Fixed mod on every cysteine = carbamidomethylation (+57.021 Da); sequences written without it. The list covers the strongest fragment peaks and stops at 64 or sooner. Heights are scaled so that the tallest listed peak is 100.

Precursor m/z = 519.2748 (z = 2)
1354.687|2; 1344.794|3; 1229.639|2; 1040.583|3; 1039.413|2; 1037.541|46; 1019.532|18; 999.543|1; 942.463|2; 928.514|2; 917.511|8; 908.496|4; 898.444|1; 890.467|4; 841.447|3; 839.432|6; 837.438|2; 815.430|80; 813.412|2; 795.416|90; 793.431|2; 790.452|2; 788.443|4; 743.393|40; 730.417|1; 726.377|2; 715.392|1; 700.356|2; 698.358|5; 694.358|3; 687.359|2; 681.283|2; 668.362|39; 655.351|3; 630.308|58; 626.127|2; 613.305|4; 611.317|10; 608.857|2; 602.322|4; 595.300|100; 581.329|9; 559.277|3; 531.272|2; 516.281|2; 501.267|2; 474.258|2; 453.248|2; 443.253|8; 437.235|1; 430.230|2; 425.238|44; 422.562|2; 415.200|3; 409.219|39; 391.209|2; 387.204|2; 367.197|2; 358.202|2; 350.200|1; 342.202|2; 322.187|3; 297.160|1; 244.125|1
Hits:
1. EIK[Lactyl]WSFR | 0.75
2. another sequence or form | 0.25
Observed mass: 1036.535 Da
Assigned peaks:
322.187 → y2
387.204 → int(K[Lactyl]W)
391.209 → y3-H2O
409.219 → y3
425.238 → b3-H2O
443.253 → b3
595.300 → y4
611.317 → b4-H2O
698.358 → b5-H2O
795.416 → y5
908.496 → y6
1037.541 → parent

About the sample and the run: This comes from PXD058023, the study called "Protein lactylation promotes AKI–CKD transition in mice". Sample from Mus musculus. Sample conditions: material: kidney. The peptides come from proteins digested with trypsin. The peptides were measured on timsTOF Pro. Processing: isotope clusters collapsed and converted to charge 1; other peaks left as measured.